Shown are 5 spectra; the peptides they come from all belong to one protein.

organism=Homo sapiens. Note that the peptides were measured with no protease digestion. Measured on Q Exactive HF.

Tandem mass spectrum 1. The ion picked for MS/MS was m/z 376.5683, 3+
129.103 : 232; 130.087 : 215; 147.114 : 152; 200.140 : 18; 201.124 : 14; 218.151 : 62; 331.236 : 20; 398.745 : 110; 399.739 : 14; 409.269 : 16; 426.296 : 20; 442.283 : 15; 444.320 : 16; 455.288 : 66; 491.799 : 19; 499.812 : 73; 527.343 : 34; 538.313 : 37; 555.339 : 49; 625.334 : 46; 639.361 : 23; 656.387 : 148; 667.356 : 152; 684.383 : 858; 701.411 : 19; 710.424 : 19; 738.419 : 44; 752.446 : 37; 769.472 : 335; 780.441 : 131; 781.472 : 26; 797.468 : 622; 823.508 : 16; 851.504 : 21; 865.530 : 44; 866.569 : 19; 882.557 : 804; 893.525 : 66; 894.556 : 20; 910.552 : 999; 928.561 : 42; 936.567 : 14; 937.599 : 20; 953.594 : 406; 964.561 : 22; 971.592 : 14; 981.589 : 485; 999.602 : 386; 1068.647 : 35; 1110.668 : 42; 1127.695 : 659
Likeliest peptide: RLREEILAK
Match confidence: 0.99
Alternatives: none close
Fragment matches: 147.114 (y1 +K), 218.151 (y2 +A), 331.236 (y3 +L), 444.320 (y4 +I), 971.592 (y8), 426.296 (b3 +RLR), 555.339 (b4 +E), 684.383 (b5 +E), 797.468 (b6 +I), 910.552 (b7 +L), 981.589 (b8 +A), 129.103 (y1-H2O), 130.087 (y1-NH3), 200.140 (y2-H2O), 201.124 (y2-NH3), 409.269 (b3-NH3), 538.313 (b4-NH3), 667.356 (b5-NH3), 780.441 (b6-NH3), 893.525 (b7-NH3), 964.561 (b8-NH3), 527.343 (a4), 656.387 (a5), 769.472 (a6), 882.557 (a7), 953.594 (a8), 1127.695 (prec)

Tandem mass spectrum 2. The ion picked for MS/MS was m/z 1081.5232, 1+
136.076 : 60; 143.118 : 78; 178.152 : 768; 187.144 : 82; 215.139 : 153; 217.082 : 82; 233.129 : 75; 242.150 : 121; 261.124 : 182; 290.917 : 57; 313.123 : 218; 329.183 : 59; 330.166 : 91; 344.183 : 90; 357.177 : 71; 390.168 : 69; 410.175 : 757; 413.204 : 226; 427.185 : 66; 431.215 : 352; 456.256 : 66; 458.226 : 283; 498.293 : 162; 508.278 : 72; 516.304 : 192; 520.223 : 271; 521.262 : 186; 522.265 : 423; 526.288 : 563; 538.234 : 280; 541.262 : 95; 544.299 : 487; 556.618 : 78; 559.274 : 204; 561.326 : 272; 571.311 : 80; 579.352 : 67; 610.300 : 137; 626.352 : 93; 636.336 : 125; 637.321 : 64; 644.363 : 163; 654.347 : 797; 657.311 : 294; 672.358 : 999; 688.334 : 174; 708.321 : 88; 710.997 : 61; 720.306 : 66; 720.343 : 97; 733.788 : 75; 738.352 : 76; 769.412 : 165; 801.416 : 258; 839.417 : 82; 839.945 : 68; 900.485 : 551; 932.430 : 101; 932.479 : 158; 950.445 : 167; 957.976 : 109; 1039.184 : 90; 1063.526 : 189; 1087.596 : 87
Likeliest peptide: TLTDLQPYM
Match confidence: 0.98
Alternatives: none close
Fragment matches: 313.123 (y2 +YM), 410.175 (y3 +P), 538.234 (y4 +Q), 215.139 (b2 +TL), 431.215 (b4 +TD), 544.299 (b5 +L), 672.358 (b6 +Q), 769.412 (b7 +P), 932.479 (b8 +Y), 520.223 (y4-H2O), 413.204 (b4-H2O), 526.288 (b5-H2O), 654.347 (b6-H2O), 187.144 (a2), 516.304 (a5), 644.363 (a6), 217.082 (TD internal), 233.129 (PY-CO internal), 242.150 (LQ internal), 261.124 (PY internal), 330.166 (LTD internal), 357.177 (DLQ internal), 458.226 (TDLQ internal), 136.076 (immonium Y)

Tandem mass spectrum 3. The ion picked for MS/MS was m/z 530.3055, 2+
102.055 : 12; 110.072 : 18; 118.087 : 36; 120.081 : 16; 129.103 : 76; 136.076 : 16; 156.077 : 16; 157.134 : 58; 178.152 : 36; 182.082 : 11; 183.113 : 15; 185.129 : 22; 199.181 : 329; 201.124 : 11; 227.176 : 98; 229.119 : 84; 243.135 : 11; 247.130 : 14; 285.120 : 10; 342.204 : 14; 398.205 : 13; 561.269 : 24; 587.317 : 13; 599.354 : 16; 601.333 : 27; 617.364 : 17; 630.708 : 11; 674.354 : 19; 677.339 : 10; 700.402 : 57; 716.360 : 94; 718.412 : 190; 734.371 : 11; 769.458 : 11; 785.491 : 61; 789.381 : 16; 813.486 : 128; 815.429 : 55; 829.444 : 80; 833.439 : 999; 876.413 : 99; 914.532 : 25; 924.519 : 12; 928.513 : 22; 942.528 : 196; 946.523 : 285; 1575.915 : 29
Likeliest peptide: LLDTRTLEV
Match confidence: 0.99
Alternatives: none close
Fragment matches: 118.087 (y1 +V), 247.130 (y2 +E), 617.364 (y5 +RTL), 718.412 (y6 +T), 833.439 (y7 +D), 946.523 (y8 +L), 227.176 (b2 +LL), 342.204 (b3 +D), 599.354 (b5 +TR), 700.402 (b6 +T), 813.486 (b7 +L), 942.528 (b8 +E), 229.119 (y2-H2O), 815.429 (y7-H2O), 928.513 (y8-H2O), 924.519 (b8-H2O), 199.181 (a2), 785.491 (a7), 914.532 (a8), 243.135 (LE internal), 102.055 (immonium E)

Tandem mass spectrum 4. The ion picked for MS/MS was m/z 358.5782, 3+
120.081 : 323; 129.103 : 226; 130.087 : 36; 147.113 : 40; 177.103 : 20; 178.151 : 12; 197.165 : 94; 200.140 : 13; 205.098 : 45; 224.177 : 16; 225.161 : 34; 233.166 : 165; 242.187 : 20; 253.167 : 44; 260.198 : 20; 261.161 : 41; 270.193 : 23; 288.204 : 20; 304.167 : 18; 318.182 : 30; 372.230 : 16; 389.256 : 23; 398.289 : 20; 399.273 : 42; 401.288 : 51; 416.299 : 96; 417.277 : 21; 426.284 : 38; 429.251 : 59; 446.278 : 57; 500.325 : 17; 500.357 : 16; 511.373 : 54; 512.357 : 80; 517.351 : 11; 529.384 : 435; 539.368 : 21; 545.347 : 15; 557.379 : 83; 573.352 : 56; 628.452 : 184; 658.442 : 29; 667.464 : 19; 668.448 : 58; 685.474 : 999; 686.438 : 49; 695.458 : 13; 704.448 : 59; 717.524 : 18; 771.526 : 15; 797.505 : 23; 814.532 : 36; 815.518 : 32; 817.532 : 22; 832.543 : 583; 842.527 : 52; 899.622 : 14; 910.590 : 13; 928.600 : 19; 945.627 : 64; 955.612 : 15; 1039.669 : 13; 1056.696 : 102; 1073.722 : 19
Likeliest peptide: KLFGVLRLK
Match confidence: 0.99
Alternatives: none close
Fragment matches: 147.113 (y1 +K), 260.198 (y2 +L), 416.299 (y3 +R), 529.384 (y4 +L), 628.452 (y5 +V), 685.474 (y6 +G), 832.543 (y7 +F), 945.627 (y8 +L), 242.187 (b2 +KL), 389.256 (b3 +F), 446.278 (b4 +G), 545.347 (b5 +V), 814.532 (b7 +LR), 129.103 (y1-H2O), 130.087 (y1-NH3), 398.289 (y3-H2O), 399.273 (y3-NH3), 200.140 (y3-NH3++), 511.373 (y4-H2O), 512.357 (y4-NH3), 668.448 (y6-NH3), 815.518 (y7-NH3), 928.600 (y8-NH3), 224.177 (b2-H2O), 225.161 (b2-NH3), 372.230 (b3-NH3), 429.251 (b4-NH3), 797.505 (b7-NH3), 910.590 (b8-NH3), 517.351 (a5), 1073.722 (prec), 177.103 (FG-CO internal), 205.098 (FG internal), 233.166 (LF-CO internal), 261.161 (LF internal), 270.193 (LR internal), 304.167 (FGV internal), 318.182 (LFG internal), 426.284 (GVLR internal), 120.081 (immonium F)

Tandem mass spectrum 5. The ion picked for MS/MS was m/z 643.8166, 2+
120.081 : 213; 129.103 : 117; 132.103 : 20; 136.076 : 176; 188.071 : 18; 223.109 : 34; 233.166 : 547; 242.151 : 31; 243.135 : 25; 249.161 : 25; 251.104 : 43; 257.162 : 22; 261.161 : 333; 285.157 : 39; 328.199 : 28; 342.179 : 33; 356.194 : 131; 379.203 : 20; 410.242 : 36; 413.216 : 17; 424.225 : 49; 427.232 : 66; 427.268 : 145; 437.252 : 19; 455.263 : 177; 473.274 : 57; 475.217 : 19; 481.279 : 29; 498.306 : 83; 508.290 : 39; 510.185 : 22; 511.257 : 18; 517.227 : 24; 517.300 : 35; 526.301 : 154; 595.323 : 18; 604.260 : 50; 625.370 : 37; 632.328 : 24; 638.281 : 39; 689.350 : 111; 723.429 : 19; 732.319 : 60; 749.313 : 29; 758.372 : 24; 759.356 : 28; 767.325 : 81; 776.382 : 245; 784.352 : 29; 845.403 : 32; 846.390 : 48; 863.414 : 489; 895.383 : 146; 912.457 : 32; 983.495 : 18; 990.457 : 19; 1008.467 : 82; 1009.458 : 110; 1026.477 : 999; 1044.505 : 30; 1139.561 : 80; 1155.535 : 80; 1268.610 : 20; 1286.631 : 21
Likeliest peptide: FLYSSGDKEQL
Match confidence: 0.99
Alternatives: none close
Fragment matches: 132.103 (y1 +L), 517.300 (y4 +KEQ), 632.328 (y5 +D), 689.350 (y6 +G), 776.382 (y7 +S), 863.414 (y8 +S), 1026.477 (y9 +Y), 1139.561 (y10 +L), 261.161 (b2 +FL), 424.225 (b3 +Y), 511.257 (b4 +S), 1155.535 (b10), 242.151 (y2-H2O), 243.135 (y2-NH3), 758.372 (y7-H2O), 759.356 (y7-NH3), 845.403 (y8-H2O), 846.390 (y8-NH3), 1008.467 (y9-H2O), 1009.458 (b9-H2O), 233.166 (a2), 1286.631 (prec), 223.109 (YS-CO internal), 251.104 (YS internal), 120.081 (immonium F), 136.076 (immonium Y)

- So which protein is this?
  Telomerase reverse transcriptase (TERT, O14746).

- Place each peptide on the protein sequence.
  FLYSSGDKEQL (331-341), RLREEILAK (535-543), TLTDLQPYM (765-773), LLDTRTLEV (934-942), KLFGVLRLK (973-981).

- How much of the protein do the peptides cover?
  Out of 1132 residues, 47; that is 4%.